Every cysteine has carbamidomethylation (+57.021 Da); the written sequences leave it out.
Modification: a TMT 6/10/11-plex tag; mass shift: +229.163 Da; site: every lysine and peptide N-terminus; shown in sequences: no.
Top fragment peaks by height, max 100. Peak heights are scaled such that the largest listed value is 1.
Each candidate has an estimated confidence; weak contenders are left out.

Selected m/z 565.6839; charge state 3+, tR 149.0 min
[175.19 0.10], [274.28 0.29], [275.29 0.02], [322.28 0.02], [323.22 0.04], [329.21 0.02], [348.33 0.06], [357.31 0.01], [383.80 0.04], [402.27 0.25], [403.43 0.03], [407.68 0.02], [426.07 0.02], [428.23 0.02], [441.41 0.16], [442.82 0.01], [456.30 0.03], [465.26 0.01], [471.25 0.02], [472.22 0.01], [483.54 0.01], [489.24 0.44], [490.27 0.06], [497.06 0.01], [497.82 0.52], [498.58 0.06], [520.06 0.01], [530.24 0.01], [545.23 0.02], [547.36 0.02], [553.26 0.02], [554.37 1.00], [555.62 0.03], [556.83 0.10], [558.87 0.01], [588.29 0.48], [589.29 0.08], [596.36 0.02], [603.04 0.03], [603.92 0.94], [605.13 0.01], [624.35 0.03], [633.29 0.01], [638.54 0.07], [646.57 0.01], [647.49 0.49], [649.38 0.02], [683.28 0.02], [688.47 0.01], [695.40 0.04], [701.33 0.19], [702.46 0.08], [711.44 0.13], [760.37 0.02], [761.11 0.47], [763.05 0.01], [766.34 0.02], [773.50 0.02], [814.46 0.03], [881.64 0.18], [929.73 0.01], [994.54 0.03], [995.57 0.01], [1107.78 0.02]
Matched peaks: 175.19 is y1+ +R; 274.28 is y2+ +V; 402.27 is y3+ +Q; 489.24 is y4+ +S; 588.29 is y5+ +V; 701.33 is y6+ +L; 814.46 is y7+ +L; 407.68 is y7++; 456.30 is b2+ +LL; 553.26 is b3+ +P; 624.35 is b4+ +A; 695.40 is b5+ +A; 348.33 is b5++; 766.34 is b6+ +A; 383.80 is b6++; 881.64 is b7+ +D; 441.41 is b7++; 994.54 is b8+ +L; 497.82 is b8++; 554.37 is b9++ +L; 603.92 is b10++ +V; 647.49 is b11++ +S; 711.44 is b12++ +Q; 761.11 is b13++ +V; 638.54 is b11-H2O++; 403.43 is y3+ M+1; 490.27 is y4+ M+1; 589.29 is y5+ M+1; 702.46 is y6+ M+1; 995.57 is b8+ M+1
Sequence: LLPAAADLLVSQVR
P(correct): 99%
Mods: only the fixed ones
Bond coverage: 12 of 13
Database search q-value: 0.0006
Protein match: HECT E3 ubiquitin ligase (PAPYR_1323, A0ABQ8UTH5)
Residues: 2266-2279
Organism: Paratrimastix pyriformis
Neutral mass: 1694.030 Da
Order not shown by the fragments: L1-L2

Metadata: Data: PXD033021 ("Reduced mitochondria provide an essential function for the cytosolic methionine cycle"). Sample from Paratrimastix pyriformis. Sample conditions: material: cells; tmt channels: differential centrifugation subcellular fractions (LOPIT). The protease here was trypsin. Which instrument and fragmentation? Orbitrap Fusion and CID. Fragment tolerance: 0.5 m/z.